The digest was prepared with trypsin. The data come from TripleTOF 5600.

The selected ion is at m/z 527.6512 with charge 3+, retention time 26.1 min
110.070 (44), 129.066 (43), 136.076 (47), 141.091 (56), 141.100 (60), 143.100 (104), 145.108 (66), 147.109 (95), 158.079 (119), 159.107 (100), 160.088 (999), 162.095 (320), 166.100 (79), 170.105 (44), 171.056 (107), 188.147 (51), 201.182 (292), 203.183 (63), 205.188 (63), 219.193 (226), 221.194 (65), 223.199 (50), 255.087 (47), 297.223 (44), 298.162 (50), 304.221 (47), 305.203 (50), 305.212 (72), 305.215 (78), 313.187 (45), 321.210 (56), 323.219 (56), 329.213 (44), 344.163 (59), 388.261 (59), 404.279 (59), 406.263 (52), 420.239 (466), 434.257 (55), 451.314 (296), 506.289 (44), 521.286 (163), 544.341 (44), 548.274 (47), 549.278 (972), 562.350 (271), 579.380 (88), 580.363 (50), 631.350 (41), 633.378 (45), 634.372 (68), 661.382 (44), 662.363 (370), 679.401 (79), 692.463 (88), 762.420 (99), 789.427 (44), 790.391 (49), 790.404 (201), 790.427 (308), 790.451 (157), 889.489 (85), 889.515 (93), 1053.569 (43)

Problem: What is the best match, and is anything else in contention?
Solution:
  [iTRAQ8plex]-DELQVIQK[iTRAQ8plex] (0.99)

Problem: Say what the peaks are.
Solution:
305.212,whole tag
420.239,b1
451.314,y1
521.286,a2
549.278,b2
562.350,y2-NH3
579.380,y2
634.372,a3
662.363,b3
692.463,y3
790.427,b4
889.489,b5

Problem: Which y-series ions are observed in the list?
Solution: y1, y2 and y3.

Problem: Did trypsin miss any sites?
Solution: No missed sites.

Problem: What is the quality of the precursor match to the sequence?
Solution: Taking 527.6538 as the calculated m/z, the error equals -4.9 ppm.